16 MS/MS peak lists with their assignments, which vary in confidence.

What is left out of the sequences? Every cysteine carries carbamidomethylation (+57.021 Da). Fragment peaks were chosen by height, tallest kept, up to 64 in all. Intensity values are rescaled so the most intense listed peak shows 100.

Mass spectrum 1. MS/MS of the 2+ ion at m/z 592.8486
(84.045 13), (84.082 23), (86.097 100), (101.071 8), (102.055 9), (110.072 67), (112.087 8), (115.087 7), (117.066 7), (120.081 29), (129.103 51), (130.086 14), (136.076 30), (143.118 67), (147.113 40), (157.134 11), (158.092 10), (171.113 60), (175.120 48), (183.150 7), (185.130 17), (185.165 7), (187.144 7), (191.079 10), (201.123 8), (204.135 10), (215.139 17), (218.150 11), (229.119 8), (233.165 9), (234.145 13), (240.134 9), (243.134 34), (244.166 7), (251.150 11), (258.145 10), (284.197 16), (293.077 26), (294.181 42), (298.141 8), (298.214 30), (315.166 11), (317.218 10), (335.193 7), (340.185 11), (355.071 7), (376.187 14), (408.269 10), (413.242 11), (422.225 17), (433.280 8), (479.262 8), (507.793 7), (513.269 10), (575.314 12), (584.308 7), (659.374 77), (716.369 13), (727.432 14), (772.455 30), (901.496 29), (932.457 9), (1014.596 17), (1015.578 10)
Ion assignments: 147.113 is y1; 433.280 is y4; 659.374 is y6; 772.455 is y7; 901.496 is y8; 1014.596 is y9; 507.793 is y9²⁺; 171.113 is b2; 284.197 is b3; 413.242 is b4; 129.103 is y1-H2O; 130.086 is y1-NH3; 143.118 is a2; 298.141 is int. PEA; 340.185 is int. ELP; 513.269 is int. PEASK; 84.045 is E-H2O immonium; 84.082 is K-NH3 immonium; 86.097 is L/I immonium; 102.055 is E immonium
First choice: AVLELPEASKK [confident, 99%]
Modified residues: none
Theoretical neutral mass: 1183.6812 Da
Cleavages seen: 6 of 10
Organism: Streptomyces rimosus
Neutral mass: 1183.683 Da

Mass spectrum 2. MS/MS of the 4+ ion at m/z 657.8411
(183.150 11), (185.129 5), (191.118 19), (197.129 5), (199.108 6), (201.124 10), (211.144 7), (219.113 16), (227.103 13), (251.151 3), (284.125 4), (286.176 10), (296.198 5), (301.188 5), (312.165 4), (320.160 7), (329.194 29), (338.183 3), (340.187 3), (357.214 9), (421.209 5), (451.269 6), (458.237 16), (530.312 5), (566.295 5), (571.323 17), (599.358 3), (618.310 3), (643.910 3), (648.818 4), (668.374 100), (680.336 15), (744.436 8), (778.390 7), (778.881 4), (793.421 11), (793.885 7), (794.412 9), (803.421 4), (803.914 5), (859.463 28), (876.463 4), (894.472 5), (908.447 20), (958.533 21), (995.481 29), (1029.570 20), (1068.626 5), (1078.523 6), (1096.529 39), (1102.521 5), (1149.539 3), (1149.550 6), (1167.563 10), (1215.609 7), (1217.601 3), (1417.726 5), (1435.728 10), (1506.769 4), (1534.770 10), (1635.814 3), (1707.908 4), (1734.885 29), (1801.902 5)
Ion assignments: 329.194 is y3; 458.237 is y4; 571.323 is y5; 668.374 is y6; 894.472 is y8; 201.124 is b2; 421.209 is b4; 1435.728 is b13; 803.421 is b15²⁺; 1734.885 is b16; 312.165 is y3-NH3; 876.463 is y8-H2O; 1417.726 is b13-H2O; 284.125 is int. GEP; 320.160 is int. YGV; 340.187 is int. EPL
First choice: VTYGVLNLAHHETIGEPEPLEPGR [probable, 90%]
Modified residues: none
Theoretical neutral mass: 2627.3344 Da
Cleavages seen: 9 of 23
Organism: Streptomyces rimosus
Neutral mass: 2627.335 Da

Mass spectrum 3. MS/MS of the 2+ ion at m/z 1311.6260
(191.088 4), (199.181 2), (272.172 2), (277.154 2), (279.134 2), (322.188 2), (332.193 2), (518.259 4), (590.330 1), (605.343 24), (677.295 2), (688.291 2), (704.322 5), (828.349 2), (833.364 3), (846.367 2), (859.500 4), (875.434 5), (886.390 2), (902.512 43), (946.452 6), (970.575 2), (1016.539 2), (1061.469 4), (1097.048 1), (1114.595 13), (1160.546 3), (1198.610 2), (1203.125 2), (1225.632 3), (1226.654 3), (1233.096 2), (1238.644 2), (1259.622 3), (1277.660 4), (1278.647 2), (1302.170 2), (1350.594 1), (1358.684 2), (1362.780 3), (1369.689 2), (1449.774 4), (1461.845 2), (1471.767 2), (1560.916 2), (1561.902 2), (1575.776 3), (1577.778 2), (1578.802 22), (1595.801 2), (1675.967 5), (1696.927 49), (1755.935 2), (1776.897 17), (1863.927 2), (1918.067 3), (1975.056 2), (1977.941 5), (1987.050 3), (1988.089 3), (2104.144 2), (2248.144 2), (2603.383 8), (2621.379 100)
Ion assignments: 605.343 is y5; 902.512 is y8; 1114.595 is y10; 1277.660 is y11; 1578.802 is y14; 1776.897 is y16; 1863.927 is y17; 1097.048 is y22²⁺; 846.367 is b11; 828.349 is b11-H2O; 677.295 is int. PGFYPD
First choice: SAPSSGSAGGSPTPGFYPDPSIPGYIR [probable, 90%]
Modified residues: none
Theoretical neutral mass: 2621.2398 Da
Cleavages seen: 8 of 26
Organism: Streptomyces rimosus
Neutral mass: 2621.237 Da

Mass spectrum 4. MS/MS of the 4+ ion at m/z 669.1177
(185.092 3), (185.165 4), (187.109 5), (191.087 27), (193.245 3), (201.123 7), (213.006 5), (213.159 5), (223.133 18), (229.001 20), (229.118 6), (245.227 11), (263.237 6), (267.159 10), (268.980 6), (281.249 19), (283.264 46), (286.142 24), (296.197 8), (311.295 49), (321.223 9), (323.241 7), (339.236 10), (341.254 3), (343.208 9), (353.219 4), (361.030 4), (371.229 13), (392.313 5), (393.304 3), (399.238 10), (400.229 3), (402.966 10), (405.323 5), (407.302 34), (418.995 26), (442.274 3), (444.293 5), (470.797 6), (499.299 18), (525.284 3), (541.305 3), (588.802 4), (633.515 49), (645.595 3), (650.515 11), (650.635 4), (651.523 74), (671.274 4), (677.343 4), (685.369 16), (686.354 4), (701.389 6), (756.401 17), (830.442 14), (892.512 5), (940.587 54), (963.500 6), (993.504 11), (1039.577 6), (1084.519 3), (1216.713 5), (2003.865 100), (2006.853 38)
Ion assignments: 343.208 is y3; 442.274 is y4; 499.299 is y5; 685.369 is y7; 756.401 is y8; 201.123 is b2; 296.197 is b3-H2O
First choice: VTIVAAGITVHEALAAADTLAGEGVPAR [possible, 60%]; else none of these [possible, 40%]
Neutral mass: 2672.442 Da

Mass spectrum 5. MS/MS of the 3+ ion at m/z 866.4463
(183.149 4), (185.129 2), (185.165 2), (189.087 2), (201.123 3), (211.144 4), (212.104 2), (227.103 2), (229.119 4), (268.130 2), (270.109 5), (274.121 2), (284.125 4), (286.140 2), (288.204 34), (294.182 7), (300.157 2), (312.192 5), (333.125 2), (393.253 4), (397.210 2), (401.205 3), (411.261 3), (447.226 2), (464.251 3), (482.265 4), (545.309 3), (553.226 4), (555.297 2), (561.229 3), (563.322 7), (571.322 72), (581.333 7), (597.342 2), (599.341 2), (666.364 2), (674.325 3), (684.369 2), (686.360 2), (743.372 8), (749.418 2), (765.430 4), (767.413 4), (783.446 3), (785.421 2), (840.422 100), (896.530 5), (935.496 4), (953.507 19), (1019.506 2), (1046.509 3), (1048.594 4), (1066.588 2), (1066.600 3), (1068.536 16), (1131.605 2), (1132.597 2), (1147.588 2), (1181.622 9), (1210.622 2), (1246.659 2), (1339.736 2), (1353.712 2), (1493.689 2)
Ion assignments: 288.204 is y2; 571.322 is y5; 743.372 is y7; 840.422 is y8; 953.507 is y9; 1068.536 is y10; 1181.622 is y11; 1353.712 is y13; 189.087 is b2; 286.140 is b3; 599.341 is b6; 785.421 is b7; 935.496 is y9-H2O; 1246.659 is y23-H2O²⁺; 268.130 is b3-H2O; 482.265 is b5-H2O; 581.333 is b6-H2O; 767.413 is b7-H2O; 1066.588 is b10-H2O; 183.149 is int. PL-CO; 185.129 is int. AL; 201.123 is int. TV; 211.144 is int. PL; 229.119 is int. LD; 270.109 is int. PGD; 274.121 is int. WS; 284.125 is int. DPA; 294.182 is int. TPL-H2O; 300.157 is int. ALD; 312.192 is int. TPL; 333.125 is int. CTA; 397.210 is int. PADL; 401.205 is int. TALD; 411.261 is int. PLTV; 553.226 is int. PGDPAD; 597.342 is int. PLTVW; 684.369 is int. PLTVWS
First choice: STPLTVWSVLCTALDLPGDPADLR [confident, 99%]
Modified residues: only the fixed ones
Theoretical neutral mass: 2596.3207 Da
Cleavages seen: 12 of 23
Organism: Streptomyces rimosus
Neutral mass: 2596.317 Da

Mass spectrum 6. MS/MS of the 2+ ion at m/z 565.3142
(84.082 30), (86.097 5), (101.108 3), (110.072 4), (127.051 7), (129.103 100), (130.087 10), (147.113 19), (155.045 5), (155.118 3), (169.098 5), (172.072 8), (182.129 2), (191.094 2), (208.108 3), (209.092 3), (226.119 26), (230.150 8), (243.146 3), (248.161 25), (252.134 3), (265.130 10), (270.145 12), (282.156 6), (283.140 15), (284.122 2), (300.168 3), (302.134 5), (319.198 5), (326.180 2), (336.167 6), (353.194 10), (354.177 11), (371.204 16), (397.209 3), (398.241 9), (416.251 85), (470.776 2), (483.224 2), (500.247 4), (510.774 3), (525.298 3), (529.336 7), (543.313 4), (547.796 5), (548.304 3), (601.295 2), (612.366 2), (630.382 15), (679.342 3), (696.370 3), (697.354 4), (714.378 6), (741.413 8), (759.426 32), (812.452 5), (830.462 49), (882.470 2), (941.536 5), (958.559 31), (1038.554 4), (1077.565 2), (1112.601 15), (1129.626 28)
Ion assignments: 147.113 is y1; 248.161 is y2; 319.198 is y3; 416.251 is y4; 529.336 is y5; 630.382 is y6; 759.426 is y7; 830.462 is y8; 958.559 is y9; 172.072 is b2; 300.168 is b3; 371.204 is b4; 500.247 is b5; 601.295 is b6; 714.378 is b7; 882.470 is b9; 129.103 is y1-H2O; 130.087 is y1-NH3; 230.150 is y2-H2O; 398.241 is y4-H2O; 612.366 is y6-H2O; 741.413 is y7-H2O; 812.452 is y8-H2O; 941.536 is y9-NH3; 470.776 is y9-H2O²⁺; 155.045 is b2-NH3; 282.156 is b3-H2O; 283.140 is b3-NH3; 353.194 is b4-H2O; 354.177 is b4-NH3; 483.224 is b5-NH3; 696.370 is b7-H2O; 697.354 is b7-NH3; 1129.626 is prec; 169.098 is int. PA; 243.146 is int. NK; 252.134 is int. PAT-H2O; 270.145 is int. PAT; 284.122 is int. AET-H2O; 302.134 is int. AET; 84.082 is K-NH3 immonium; 86.097 is L/I immonium; 101.108 is K immonium
First choice: GNKAETLPATK [confident, 99%]
Modified residues: none
Theoretical neutral mass: 1128.6139 Da
Cleavages seen: 9 of 10
Organism: Streptomyces rimosus
Neutral mass: 1128.614 Da

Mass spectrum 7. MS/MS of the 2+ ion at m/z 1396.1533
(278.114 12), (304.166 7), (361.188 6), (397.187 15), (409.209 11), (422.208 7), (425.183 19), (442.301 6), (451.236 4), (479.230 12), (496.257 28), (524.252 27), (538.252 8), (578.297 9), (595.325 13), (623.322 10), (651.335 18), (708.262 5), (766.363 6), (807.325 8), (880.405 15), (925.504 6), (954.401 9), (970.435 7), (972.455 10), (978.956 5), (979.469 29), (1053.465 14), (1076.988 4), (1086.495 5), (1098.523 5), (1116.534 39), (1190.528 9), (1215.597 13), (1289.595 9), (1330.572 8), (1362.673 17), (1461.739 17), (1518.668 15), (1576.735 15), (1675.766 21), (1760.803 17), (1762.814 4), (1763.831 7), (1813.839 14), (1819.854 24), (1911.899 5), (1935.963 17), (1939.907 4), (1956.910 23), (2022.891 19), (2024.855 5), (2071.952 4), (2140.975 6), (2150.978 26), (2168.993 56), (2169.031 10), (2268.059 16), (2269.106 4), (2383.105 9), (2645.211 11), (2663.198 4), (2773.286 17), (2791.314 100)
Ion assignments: 409.209 is y3; 538.252 is y4; 651.335 is y5; 766.363 is y6; 880.405 is y7; 979.469 is y8; 1116.534 is y9; 1215.597 is y10; 1362.673 is y11; 1461.739 is y12; 1819.854 is y16; 1956.910 is y17; 978.956 is y17²⁺; 2071.952 is y18; 2168.993 is y19; 2268.059 is y20; 278.114 is b3; 425.183 is b4; 524.252 is b5; 623.322 is b6; 972.455 is b9; 1086.495 is b11; 1330.572 is b13; 1675.766 is b16; 1911.899 is b18; 2140.975 is b20; 2383.105 is b22; 2645.211 is b24; 1098.523 is y9-H2O; 2150.978 is y19-H2O; 397.187 is a4; 496.257 is a5; 595.325 is a6; 2791.314 is prec; 304.166 is int. GFV
First choice: GYGFVVPDHGGEDVFVHVNDLEFDK [confident, 99%]
Modified residues: none
Theoretical neutral mass: 2790.2926 Da
Cleavages seen: 19 of 24
Organism: Streptomyces rimosus
Neutral mass: 2790.292 Da

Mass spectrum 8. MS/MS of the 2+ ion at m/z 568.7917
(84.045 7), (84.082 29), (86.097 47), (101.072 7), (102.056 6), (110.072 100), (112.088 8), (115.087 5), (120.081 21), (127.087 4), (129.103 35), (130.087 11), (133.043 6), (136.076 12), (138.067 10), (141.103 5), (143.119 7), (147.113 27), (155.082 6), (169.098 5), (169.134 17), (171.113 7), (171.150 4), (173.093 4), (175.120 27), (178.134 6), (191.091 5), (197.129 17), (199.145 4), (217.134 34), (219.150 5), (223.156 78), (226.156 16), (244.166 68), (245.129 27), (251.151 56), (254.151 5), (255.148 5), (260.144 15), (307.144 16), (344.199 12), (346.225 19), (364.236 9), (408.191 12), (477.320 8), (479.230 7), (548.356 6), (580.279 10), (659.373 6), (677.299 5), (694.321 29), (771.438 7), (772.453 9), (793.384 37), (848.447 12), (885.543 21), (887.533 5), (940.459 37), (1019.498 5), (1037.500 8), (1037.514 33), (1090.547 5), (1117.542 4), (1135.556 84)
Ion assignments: 147.113 is y1; 307.144 is y2; 408.191 is y3; 479.230 is y4; 580.279 is y5; 694.321 is y6; 793.384 is y7; 940.459 is y8; 1037.514 is y9; 197.129 is b2; 344.199 is b3; 129.103 is y1-H2O; 130.087 is y1-NH3; 677.299 is y6-NH3; 1019.498 is y9-H2O; 169.134 is a2; 84.082 is K-NH3 immonium; 120.081 is F immonium; 133.043 is C(cam) immonium
First choice: VPFVNTATCK [confident, 99%]
Modified residues: only the fixed ones
Theoretical neutral mass: 1135.5696 Da
Cleavages seen: 9 of 9
Organism: Streptomyces rimosus
Neutral mass: 1135.569 Da

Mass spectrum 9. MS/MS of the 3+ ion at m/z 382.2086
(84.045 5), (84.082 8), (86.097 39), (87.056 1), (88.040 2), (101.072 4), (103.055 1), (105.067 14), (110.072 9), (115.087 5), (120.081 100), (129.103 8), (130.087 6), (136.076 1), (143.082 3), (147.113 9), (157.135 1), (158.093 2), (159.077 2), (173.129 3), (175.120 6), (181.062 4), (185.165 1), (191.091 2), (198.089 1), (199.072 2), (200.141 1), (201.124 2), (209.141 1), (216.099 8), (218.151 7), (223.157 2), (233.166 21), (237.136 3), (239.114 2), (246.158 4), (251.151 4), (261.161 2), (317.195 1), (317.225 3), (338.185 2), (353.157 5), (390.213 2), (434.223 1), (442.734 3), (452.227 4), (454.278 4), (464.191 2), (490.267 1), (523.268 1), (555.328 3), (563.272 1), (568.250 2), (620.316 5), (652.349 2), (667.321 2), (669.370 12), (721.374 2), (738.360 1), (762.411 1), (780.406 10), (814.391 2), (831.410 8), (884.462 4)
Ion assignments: 147.113 is y1; 218.151 is y2; 454.278 is y4; 555.328 is y5; 669.370 is y6; 884.462 is y8; 442.734 is y8²⁺; 261.161 is b2; 129.103 is y1-H2O; 130.087 is y1-NH3; 200.141 is y2-H2O; 201.124 is y2-NH3; 652.349 is y6-NH3; 780.406 is y7-NH3; 390.213 is y7-H2O²⁺; 434.223 is y8-NH3²⁺; 490.267 is y9-H2O²⁺; 233.166 is a2; 198.089 is int. SQ-H2O; 209.141 is int. HV-CO; 216.099 is int. SQ; 237.136 is int. HV; 239.114 is int. TH; 338.185 is int. THV; 353.157 is int. NTH; 452.227 is int. NTHV; 84.045 is Q-NH3 immonium; 84.082 is K-NH3 immonium; 86.097 is L/I immonium; 87.056 is N immonium; 101.072 is Q immonium; 110.072 is H immonium; 120.081 is F immonium
First choice: FLSQNTHVAK [confident, 99%]
Modified residues: none
Theoretical neutral mass: 1143.6037 Da
Cleavages seen: 6 of 9
Organism: Streptomyces rimosus
Neutral mass: 1143.604 Da

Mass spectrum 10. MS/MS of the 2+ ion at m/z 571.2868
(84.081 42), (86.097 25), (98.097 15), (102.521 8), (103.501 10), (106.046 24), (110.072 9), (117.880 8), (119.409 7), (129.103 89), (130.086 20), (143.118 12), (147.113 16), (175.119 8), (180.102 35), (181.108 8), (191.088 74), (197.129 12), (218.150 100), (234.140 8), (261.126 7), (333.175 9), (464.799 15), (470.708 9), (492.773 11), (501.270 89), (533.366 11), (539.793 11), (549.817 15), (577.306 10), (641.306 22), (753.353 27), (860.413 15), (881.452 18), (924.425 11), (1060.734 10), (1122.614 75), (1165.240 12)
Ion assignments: 147.113 is y1; 218.150 is y2; 333.175 is y3; 501.270 is y5; 753.353 is y7; 881.452 is y8; 261.126 is b2; 641.306 is b5; 924.425 is b8; 129.103 is y1-H2O; 130.086 is y1-NH3; 197.129 is b2-CH4SO; 577.306 is b5-CH4SO; 84.081 is K-NH3 immonium; 86.097 is L/I immonium; 110.072 is H immonium
First choice: LM[+15.9949]KHDPADAK [confident, 99%]
Modified residues: oxidation on M2
Theoretical neutral mass: 1140.5597 Da
Cleavages seen: 6 of 9
Organism: Streptomyces rimosus
Neutral mass: 1140.559 Da

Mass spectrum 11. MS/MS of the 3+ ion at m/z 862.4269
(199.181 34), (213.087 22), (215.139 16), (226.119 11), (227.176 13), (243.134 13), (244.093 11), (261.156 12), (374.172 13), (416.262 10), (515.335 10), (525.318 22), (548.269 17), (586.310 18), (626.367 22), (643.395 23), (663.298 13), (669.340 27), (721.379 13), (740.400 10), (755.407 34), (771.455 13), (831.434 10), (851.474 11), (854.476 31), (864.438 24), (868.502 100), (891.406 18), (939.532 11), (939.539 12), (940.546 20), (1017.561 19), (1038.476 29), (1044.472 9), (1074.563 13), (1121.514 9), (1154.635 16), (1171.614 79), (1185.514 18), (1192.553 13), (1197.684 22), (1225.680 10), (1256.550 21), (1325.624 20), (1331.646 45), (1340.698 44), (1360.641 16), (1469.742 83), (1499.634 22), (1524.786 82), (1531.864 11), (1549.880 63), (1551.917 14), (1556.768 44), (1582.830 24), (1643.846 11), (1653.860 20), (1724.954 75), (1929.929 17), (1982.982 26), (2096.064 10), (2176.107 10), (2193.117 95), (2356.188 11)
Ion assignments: 416.262 is y3; 515.335 is y4; 643.395 is y5; 771.455 is y6; 868.502 is y7; 939.539 is y8; 626.367 is y5-NH3; 851.474 is y7-NH3; 1643.846 is y15-NH3; 213.087 is b2-H2O; 1044.472 is b9-H2O; 1256.550 is b11-H2O
First choice: ETYPLGYTHPDDGSLAPQQVIQR [probable, 90%]
Modified residues: none
Theoretical neutral mass: 2584.2558 Da
Cleavages seen: 6 of 22
Organism: Streptomyces rimosus
Neutral mass: 2584.259 Da

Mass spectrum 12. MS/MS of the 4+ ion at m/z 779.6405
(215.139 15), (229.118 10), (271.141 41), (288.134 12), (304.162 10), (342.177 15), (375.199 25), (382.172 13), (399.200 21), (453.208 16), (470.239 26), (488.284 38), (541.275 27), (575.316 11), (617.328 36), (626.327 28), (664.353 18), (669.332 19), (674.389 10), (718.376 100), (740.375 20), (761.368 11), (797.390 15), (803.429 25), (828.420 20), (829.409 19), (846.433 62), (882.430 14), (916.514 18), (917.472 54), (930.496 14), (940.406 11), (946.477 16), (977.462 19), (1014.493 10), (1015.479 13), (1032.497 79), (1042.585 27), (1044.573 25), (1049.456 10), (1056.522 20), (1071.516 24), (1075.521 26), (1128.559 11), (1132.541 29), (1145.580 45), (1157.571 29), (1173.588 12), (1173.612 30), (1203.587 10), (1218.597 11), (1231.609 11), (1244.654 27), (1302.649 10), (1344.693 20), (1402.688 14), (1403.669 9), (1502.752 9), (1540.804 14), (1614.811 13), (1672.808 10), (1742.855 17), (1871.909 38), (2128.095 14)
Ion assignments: 304.162 is y2; 375.199 is y3; 488.284 is y4; 617.328 is y5; 718.376 is y6; 846.433 is y7; 917.472 is y8; 1032.497 is y9; 1145.580 is y10; 1244.654 is y11; 271.141 is b3; 399.200 is b4; 470.239 is b5; 541.275 is b6; 669.332 is b7; 740.375 is b8; 797.390 is b9; 1614.811 is b17; 1742.855 is b18; 1871.909 is b19; 828.420 is y7-H2O; 829.409 is y7-NH3; 1014.493 is y9-H2O; 1015.479 is y9-NH3; 1128.559 is y10-NH3; 382.172 is b4-NH3; 453.208 is b5-NH3; 229.118 is int. EV; 342.177 is int. AQAA
First choice: AQAQAAQAGPLAEAHAQQEVLDAQTELAER [confident, 99%]
Modified residues: none
Theoretical neutral mass: 3114.5330 Da
Cleavages seen: 19 of 29
Organism: Streptomyces rimosus
Neutral mass: 3114.533 Da

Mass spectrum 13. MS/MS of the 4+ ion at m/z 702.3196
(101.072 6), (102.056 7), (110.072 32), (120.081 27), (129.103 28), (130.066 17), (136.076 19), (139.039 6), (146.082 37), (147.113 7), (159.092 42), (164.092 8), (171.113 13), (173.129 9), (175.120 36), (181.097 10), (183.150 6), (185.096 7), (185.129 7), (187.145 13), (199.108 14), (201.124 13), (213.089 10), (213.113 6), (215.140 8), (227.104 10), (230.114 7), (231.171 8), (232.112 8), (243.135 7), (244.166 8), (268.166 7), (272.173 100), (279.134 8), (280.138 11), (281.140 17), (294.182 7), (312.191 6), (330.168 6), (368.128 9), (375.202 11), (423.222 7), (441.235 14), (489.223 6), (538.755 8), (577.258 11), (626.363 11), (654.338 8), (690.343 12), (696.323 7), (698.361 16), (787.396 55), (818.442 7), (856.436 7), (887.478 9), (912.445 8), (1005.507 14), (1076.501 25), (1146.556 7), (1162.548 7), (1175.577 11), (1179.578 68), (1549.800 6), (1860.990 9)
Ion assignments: 175.120 is y1; 272.173 is y2; 698.361 is b8; 185.096 is y3-H2O²⁺; 101.072 is Q immonium; 110.072 is H immonium; 159.092 is W immonium
First choice: TRPAGGTGWSGWQDIQAHDDDAPDPR [possible, 60%]; else none of these [possible, 40%]
Neutral mass: 2805.249 Da

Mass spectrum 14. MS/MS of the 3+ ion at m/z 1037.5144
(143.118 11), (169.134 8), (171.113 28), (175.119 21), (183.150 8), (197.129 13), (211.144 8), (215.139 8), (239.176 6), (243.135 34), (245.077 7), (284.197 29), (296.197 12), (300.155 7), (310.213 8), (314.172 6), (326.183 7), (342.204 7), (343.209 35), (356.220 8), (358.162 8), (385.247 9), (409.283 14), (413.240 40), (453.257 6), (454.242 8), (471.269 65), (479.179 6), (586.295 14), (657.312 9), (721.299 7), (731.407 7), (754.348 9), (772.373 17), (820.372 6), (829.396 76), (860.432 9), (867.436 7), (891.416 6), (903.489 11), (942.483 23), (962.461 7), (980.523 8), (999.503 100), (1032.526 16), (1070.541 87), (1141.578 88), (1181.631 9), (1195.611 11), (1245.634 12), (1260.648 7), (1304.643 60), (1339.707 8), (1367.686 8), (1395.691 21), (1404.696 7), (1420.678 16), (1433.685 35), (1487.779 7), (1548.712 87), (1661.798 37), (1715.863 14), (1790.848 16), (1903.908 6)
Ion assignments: 175.119 is y1; 731.407 is y7; 903.489 is y9; 1032.526 is y10; 1260.648 is y12; 1420.678 is y13; 1715.863 is y16; 754.348 is b7; 867.436 is b8; 980.523 is b9; 1195.611 is b12; 1395.691 is b14; 1367.686 is a14
First choice: RPEQAGDLLSAGAEPVVCDLETATVADVAR [probable, 90%]
Modified residues: only the fixed ones
Theoretical neutral mass: 3109.5350 Da
Cleavages seen: 11 of 29
Organism: Streptomyces rimosus
Neutral mass: 3109.521 Da

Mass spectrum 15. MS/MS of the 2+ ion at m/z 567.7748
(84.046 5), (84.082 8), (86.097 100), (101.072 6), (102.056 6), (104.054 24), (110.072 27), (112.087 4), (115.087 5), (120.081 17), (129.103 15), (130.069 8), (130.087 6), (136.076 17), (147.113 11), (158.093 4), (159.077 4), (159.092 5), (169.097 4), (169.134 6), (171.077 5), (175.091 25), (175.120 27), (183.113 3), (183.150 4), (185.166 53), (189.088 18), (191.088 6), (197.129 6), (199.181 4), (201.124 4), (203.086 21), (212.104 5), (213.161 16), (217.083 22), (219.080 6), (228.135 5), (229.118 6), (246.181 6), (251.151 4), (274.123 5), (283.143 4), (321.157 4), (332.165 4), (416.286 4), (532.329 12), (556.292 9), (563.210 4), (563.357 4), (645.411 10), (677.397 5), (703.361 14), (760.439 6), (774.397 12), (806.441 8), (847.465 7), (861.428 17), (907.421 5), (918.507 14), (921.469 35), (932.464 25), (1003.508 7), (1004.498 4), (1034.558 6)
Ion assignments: 175.120 is y1; 556.292 is y4; 703.361 is y5; 774.397 is y6; 861.428 is y7; 932.464 is y8; 1003.508 is y9; 203.086 is b2; 274.123 is b3; 158.093 is y1-NH3; 321.157 is y2-NH3; 175.091 is a2; 104.054 is M immonium; 112.087 is R-NH3 immonium; 120.081 is F immonium; 136.076 is Y immonium
First choice: MAASAFAFYR [confident, 99%]
Modified residues: none
Theoretical neutral mass: 1133.5328 Da
Cleavages seen: 7 of 9
Organism: Streptomyces rimosus
Neutral mass: 1133.535 Da

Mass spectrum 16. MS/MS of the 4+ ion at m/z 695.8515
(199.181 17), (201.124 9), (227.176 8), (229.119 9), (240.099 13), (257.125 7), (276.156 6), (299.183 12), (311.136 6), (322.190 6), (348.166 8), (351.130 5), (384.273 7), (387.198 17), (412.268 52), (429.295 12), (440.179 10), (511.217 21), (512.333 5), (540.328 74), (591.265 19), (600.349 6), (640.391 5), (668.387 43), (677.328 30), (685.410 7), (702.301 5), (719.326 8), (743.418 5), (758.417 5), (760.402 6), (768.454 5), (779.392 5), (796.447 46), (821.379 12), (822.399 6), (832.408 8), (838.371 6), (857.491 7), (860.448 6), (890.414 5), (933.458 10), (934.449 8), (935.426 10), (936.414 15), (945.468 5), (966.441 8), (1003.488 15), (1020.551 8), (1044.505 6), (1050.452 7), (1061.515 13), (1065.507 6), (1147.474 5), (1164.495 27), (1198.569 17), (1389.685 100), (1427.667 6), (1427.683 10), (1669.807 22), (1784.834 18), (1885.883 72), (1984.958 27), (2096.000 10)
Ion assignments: 276.156 is y2; 591.265 is y5; 719.326 is y6; 832.408 is y7; 933.458 is y8; 1061.515 is y9; 1198.569 is y10; 1427.683 is y12; 1669.807 is y14; 1784.834 is y15; 1885.883 is y16; 1984.958 is y17; 299.183 is b3; 412.268 is b4; 540.328 is b5; 668.387 is b6; 796.447 is b7; 860.448 is b15²⁺; 702.301 is y6-NH3; 934.449 is y16-H2O²⁺; 2096.000 is y18-NH3; 384.273 is a4; 512.333 is a5; 640.391 is a6; 768.454 is a7; 201.124 is int. VT; 229.119 is int. DL; 257.125 is int. QQ
First choice: RAALQQQVTDLETQHQTLQGEEEK [confident, 99%]
Modified residues: none
Theoretical neutral mass: 2779.3737 Da
Cleavages seen: 16 of 23
Organism: Streptomyces rimosus
Neutral mass: 2779.377 Da

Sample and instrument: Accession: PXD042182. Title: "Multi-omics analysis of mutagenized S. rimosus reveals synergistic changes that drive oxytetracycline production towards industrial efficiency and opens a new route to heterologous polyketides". The sample comes from Streptomyces rimosus subsp. rimosus. Protein digestion was performed with trypsin. Tandem mass spectra were obtained on Q Exactive HF. Where isotope peaks gave a fragment's charge, it was converted to its singly charged m/z.